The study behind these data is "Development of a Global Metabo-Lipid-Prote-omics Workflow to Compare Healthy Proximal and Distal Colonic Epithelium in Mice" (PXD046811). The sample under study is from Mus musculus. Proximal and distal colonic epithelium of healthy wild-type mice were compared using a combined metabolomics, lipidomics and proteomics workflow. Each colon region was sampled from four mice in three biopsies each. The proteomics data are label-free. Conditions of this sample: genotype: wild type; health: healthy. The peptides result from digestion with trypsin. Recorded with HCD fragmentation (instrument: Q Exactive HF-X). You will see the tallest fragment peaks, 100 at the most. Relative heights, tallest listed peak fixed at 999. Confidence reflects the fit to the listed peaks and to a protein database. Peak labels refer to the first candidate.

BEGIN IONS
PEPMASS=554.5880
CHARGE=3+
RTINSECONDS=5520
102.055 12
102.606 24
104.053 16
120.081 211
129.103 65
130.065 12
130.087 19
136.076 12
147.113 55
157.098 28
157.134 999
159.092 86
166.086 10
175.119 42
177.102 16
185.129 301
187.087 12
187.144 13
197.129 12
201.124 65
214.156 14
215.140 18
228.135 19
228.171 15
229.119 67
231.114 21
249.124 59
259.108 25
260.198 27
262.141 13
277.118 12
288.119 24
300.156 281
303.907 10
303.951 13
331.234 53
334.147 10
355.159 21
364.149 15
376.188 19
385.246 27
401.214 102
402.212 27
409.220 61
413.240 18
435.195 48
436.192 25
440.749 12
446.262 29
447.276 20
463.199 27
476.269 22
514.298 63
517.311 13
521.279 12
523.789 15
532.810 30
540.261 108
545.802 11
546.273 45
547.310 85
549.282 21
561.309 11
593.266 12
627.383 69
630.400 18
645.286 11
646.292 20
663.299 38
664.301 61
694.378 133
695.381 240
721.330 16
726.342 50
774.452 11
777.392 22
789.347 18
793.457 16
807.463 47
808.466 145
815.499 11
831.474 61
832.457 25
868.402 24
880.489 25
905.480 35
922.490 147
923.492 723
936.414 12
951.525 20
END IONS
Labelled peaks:
* 102.055 = immonium E
* 104.053 = immonium M
* 120.081 = immonium F
* 159.092 = immonium W
* 175.119 = y1
* 228.171 = b2
* 355.159 = y5-NH3^2
* 409.220 = y3
* 540.261 = y4
* 726.342 = y5
* 789.347 = b7
* 936.414 = b8
Interpretation: VKMEDGEFWMSFR
How sure: 90%
Lower-ranked matches: nothing close
Modifications: none; Monoisotopic mass: 1660.7378 Da; Precursor mass error: +2.6 ppm; Intensity explained: 12%; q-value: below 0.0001; Organism: Mus musculus; Neutral mass: 1660.742 Da; Stretches of unproven order: V1-K2, M3-E7, S11-F12
Probable co-eluting peptide: AIDLFTDAIK, charge 2, m/z 553.81; its peaks: y1 147.113, b2 185.129, y2 260.198, b3 300.156, y3 331.234, b4 413.240, y4 446.262, y5 547.310, y6 694.378, y7 807.463, y8 922.490